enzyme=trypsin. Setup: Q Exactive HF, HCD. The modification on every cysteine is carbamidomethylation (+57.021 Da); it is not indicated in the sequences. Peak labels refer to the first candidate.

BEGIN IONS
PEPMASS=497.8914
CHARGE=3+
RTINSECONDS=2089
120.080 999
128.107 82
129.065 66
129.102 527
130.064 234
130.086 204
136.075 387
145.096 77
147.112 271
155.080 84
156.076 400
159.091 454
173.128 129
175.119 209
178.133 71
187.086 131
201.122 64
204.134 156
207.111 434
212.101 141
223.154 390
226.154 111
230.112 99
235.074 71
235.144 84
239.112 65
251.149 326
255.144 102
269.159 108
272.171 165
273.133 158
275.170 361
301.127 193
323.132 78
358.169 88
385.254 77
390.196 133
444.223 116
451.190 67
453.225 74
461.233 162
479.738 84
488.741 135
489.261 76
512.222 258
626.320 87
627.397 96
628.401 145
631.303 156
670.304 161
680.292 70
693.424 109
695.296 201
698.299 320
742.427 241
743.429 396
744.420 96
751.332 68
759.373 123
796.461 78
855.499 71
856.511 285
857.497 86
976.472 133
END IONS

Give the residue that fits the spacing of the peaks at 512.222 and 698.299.
A difference of 186.077 is observed; it matches tryptophan (W), residue mass 186.079.

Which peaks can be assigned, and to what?
y1 +K 147.11
y2 +G 204.13
y3 +A 275.17
y4 +N[+0.9840] 390.20
y5 +A 461.23
y7 +SM[+15.9949] 695.30
b2 +HY 301.13
b5 +GPG 512.22
b6 +W 698.30
y1-H2O 129.10
y1-NH3 130.09
y4-NH3²⁺ 187.09
y7-CH4SO 631.30
b6-H2O 680.29
a2 273.13
a6 670.30
int. GPG 212.10
immonium Y 136.08
immonium W 159.09

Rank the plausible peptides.
HYGPGWVSM[+15.9949]AN[+0.9840]AGK - high

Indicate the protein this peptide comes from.
Peptidyl-prolyl cis-trans isomerase B (Ppib, P24369), residues 132 to 145.

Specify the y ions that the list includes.
y1, y2, y3, y4, y5 and y7.

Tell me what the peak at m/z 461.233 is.
m/z 461.233 is y5: the last 5 residues (ANAGK), charge 1+.